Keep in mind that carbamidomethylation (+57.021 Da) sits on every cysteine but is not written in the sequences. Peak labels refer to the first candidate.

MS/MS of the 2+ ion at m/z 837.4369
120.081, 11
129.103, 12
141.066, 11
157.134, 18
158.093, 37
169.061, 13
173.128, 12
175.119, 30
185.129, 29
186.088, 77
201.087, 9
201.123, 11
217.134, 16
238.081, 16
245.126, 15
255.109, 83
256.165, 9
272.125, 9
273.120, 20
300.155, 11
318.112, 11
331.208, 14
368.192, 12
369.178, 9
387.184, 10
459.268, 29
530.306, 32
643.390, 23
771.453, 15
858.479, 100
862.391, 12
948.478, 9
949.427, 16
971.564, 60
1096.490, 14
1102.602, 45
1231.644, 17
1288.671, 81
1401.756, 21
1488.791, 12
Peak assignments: y1 175.119 | y3 331.208 | y5 459.268 | y6 530.306 | y7 643.390 | y8 771.453 | y9 858.479 | y10 971.564 | y11 1102.602 | y12 1231.644 | y13 1288.671 | y14 1401.756 | y15 1488.791 | b2 186.088 | b3 273.120 | b2-17 169.061 | b3-18 255.109 | b4-18 368.192 | b4-17 369.178 | a2 158.093 | a3 245.126 | int LA-28 157.134 | int SL-28 173.128 | int LA 185.129 | int SL 201.123 | int LGE 300.155 | int GEM 318.112
Candidate sequences: {"NASLGEMISQLAGAGVR": 0.99}
Elemental formula: C69H120N22O24S
Precursor error: +1.5 ppm
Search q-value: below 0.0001
From protein: Phosphoenolpyruvate synthase (ppsA, A0ABR4RGW5)
Protein positions: 22-38
Precursor neutral mass: 1672.859 Da

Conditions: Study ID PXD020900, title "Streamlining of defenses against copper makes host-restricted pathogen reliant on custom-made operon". The sample is from Bordetella bronchiseptica. Conditions of this sample: material: cells; medium: Stainer-Scholte medium. Protein cleavage by trypsin. Data were collected on Q Exactive.